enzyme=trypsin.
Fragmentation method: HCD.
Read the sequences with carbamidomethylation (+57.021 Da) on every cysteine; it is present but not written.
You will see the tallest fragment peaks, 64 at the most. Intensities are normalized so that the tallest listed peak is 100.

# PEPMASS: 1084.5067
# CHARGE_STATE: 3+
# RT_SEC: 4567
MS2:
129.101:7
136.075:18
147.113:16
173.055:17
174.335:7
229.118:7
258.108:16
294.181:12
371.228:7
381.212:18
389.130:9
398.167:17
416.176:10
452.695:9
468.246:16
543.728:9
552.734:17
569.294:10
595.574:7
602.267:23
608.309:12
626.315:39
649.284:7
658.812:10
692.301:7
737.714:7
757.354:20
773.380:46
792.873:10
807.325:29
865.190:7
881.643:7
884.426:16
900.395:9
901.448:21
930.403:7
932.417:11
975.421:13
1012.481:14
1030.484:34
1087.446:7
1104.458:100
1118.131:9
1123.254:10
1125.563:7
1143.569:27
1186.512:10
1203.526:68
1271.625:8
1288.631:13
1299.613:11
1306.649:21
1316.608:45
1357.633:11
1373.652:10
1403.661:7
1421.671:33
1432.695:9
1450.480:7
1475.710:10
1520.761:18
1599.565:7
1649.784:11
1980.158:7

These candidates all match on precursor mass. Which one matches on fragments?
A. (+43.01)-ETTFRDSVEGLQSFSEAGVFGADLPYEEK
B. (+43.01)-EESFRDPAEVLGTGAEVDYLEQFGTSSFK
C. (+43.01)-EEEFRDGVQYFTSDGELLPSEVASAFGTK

B
b and y ions that find a matching peak: 2 for A, 27 for B and 3 for C.

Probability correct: 0.99
Peak annotations:
129.101	y(1)-H2O+
136.075	immonium Y
147.113	y(1)+
173.055	b(1)+
229.118	internal EV
258.108	internal EQ
294.181	y(2)+
371.228	internal VLGT
381.212	y(3)+
389.130	b(3)+
452.695	b(7)++
468.246	y(4)+
543.728	b(9)-H2O++
552.734	b(9)++
569.294	y(5)+
602.267	b(10)++
608.309	y(6)-H2O+
626.315	y(6)+
658.812	b(11)++
692.301	b(5)+
757.354	b(14)-H2O++
773.380	y(7)+
792.873	b(15)-H2O++
807.325	b(6)+
884.426	y(8)-NH3+
901.448	y(8)+
975.421	b(8)+
1012.481	y(9)-H2O+
1030.484	y(9)+
1087.446	b(9)-NH3+
1104.458	b(9)+
1125.563	y(10)-H2O+
1143.569	y(10)+
1186.512	b(10)-NH3+
1203.526	b(10)+
1271.625	y(24)-H2O++
1288.631	y(11)-H2O+
1306.649	y(11)+
1316.608	b(11)+
1373.652	b(12)+
1403.661	y(12)-H2O+
1421.671	y(12)+
1475.710	y(27)++
1649.784	y(14)+